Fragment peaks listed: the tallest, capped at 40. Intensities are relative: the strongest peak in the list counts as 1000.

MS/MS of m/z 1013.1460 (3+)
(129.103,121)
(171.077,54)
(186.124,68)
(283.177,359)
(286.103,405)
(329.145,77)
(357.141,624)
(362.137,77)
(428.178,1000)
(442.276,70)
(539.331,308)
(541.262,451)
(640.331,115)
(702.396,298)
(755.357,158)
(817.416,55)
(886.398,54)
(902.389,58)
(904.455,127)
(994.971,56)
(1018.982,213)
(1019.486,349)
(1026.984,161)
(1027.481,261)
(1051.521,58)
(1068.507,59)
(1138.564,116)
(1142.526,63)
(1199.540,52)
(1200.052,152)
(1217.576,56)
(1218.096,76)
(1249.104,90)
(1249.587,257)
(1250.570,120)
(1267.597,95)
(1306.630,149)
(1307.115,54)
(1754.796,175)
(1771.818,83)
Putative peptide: (+42.01)-SGDAAIVDMVPGKPMC(+57.02)VESFSDYPPLGR
ID confidence: fairly confident, 90%
Other possibilities: none close
Calculated monoisotopic mass: 3036.4031 Da
Stretches of unproven order: S1-M9, P11-K13, P14-V17, P25-R28
Ions assigned: 283.18 internal PGK; 1019.49 y18^2 isotope; 539.33 y5; 702.40 y6; 1249.59 y11-H2O; 1018.98 y18^2; 1754.80 y15; 904.46 y8; 1250.57 y11-NH3; 1138.56 y10; 1267.60 y11; 442.28 y4; 1068.51 y19^2; 1051.52 y9; 902.39 b9; 817.42 y7

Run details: The sample under study is from Homo sapiens. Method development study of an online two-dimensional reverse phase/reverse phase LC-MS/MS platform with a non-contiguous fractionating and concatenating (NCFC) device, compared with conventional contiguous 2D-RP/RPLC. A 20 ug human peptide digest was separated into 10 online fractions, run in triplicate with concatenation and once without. Sample conditions: fraction: 09. Proteins were subjected to digestion with trypsin. The method of fragmentation was HCD.